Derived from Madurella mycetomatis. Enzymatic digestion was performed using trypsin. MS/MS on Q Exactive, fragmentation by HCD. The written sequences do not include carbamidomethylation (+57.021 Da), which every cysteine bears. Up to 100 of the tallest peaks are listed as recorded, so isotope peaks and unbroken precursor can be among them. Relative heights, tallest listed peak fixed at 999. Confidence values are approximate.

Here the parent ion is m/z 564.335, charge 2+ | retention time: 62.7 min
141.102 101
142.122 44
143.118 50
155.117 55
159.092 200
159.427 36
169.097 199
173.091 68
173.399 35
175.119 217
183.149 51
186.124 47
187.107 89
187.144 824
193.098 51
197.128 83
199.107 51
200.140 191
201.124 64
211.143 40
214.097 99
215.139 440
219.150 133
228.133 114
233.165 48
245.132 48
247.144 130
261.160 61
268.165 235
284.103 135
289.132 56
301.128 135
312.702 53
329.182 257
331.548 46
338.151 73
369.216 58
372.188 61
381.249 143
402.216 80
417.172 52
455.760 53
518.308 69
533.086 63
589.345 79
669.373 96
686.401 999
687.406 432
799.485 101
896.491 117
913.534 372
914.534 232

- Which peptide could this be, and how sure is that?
  TLNLPAVLMR
Estimated confidence: 99%
Next best: n/a

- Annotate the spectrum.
  686.401 y6; 187.144 a2; 215.139 b2; 687.406 y6 13C; 913.534 y8; 329.182 b3; 268.165 internal-PAV; 914.534 y8 13C; 175.119 y1; 169.097 internal-PA; 200.140 internal-LN-28; 381.249 internal-LPAV; 228.133 internal-LN; 141.102 internal-PA-28; 799.485 y7; 669.373 y6-17; 197.128 b2-18; 402.216 y3-17; 589.345 y5; 518.308 y4; 289.132 y2-17; 183.149 internal-LP-28; 245.132 internal-LM; 211.143 internal-LP

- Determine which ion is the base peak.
  The peak at m/z 686.401 is y6: the last 6 residues (PAVLMR), charge 1+.

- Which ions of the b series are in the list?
  b2 and b3.

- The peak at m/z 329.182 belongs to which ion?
  The ion b3 accounts for m/z 329.182: the first 3 residues (TLN), charge 1+.

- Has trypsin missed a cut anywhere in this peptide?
  Count: 0.